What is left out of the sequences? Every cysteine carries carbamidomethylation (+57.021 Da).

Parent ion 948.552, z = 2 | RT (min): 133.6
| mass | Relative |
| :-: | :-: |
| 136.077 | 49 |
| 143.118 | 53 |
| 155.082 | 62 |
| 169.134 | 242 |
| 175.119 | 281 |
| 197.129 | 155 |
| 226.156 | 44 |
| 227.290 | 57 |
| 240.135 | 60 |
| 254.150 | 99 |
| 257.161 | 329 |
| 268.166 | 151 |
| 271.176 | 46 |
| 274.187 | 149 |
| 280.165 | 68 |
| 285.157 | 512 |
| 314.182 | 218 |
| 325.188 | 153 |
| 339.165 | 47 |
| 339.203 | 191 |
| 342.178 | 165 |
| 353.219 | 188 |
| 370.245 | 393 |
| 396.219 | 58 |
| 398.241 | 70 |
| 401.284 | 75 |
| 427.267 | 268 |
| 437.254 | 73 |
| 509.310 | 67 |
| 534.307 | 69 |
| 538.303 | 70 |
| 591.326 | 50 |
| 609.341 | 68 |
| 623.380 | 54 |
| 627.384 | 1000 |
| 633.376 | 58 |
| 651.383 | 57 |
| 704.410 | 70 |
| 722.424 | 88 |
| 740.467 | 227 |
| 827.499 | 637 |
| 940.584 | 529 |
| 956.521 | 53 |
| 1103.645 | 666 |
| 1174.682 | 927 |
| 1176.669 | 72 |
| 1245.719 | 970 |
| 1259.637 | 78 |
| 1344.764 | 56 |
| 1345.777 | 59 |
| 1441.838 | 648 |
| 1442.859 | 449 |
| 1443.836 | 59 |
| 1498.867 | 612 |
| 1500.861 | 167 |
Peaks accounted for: y1 +R 175.119 | y3 +II 401.284 | y5 +PE 627.384 | y6 +I 740.467 | y7 +S 827.499 | y8 +L 940.584 | y9 +Y 1103.645 | y10 +A 1174.682 | y11 +A 1245.719 | y13 +PV 1441.838 | y14 +G 1498.867 | b4 285.157 | b5 +L 398.241 | b8 +GPV 651.383 | b9 +A 722.424 | b11 +AY 956.521 | y2-17 271.176 | b6-18 437.254 | b7-18 534.307 | b8-18 633.376 | b9-18 704.410 | a2 143.118 | a4 257.161 | a5 370.245 | internal GP 155.082 | internal PV-28 169.134 | internal PV 197.129 | internal GPV 254.150 | internal LGP 268.166 | internal GLGP 325.188 | internal PVAA 339.203 | imm Y 136.077
Candidate: IGGGLGPVAAYLSIPEIIR
Certainty: 99%
Matched intensity: 79%; Bond coverage: 12 of 18; Source protein: Pyruvate carboxylase (Pden_4144, A1B9L4); Residues: 51-69; Species: Paracoccus denitrificans; Neutral mass: 1895.089 Da; Residues the ladder does not order: I1-G4, P7-V8, P15-E16

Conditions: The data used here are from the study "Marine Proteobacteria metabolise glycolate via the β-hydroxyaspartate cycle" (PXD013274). The sample material stems from Paracoccus denitrificans PD1222. Sample conditions: strain: PD1222; material: cells; time: mid-exponential phase; extract: SDS lysate, tryptic peptides (SP3). For digestion, trypsin was used. MS used: Q Exactive.